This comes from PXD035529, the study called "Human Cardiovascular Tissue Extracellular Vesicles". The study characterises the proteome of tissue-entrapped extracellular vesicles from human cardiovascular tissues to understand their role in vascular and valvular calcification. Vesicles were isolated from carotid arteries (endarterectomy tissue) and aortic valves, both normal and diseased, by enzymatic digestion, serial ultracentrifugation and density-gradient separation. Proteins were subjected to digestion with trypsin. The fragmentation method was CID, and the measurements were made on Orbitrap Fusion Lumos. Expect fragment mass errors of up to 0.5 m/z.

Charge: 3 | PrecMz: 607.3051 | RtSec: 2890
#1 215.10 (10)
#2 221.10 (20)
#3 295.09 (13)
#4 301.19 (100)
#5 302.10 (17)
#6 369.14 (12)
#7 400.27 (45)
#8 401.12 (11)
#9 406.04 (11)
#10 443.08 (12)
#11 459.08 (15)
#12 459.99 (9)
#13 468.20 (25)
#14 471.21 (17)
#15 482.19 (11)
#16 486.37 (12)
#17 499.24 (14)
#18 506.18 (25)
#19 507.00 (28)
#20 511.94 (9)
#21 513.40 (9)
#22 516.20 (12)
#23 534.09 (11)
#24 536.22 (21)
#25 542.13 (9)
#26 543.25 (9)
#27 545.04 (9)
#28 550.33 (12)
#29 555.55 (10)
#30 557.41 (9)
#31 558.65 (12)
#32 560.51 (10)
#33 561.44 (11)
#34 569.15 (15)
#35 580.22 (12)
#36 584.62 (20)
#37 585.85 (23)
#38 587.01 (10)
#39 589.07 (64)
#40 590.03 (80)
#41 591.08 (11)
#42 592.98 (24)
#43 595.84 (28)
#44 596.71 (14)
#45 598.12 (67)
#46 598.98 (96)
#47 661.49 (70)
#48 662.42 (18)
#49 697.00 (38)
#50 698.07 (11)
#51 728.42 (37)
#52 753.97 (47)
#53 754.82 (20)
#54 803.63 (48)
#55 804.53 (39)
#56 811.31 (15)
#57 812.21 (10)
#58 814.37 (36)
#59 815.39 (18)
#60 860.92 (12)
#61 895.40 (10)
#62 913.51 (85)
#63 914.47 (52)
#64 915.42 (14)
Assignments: y6 = 811.31, y9(2+) +VQA = 555.55, y11(2+) +PD = 661.49, y12(2+) +A = 697.00, y13(2+) +N = 753.97, y14(2+) +V = 803.63, y15(2+) +D = 860.92, b2 +VD = 215.10, b5 +VNA = 499.24, b5-NH3 = 482.19
Likeliest peptide: VDVNAPDVQAPDW(ox)HLK (tentative) / VDVNAPDVQAPDWH(ox)LK (doubtful)
Precursor neutral mass: 1818.893 Da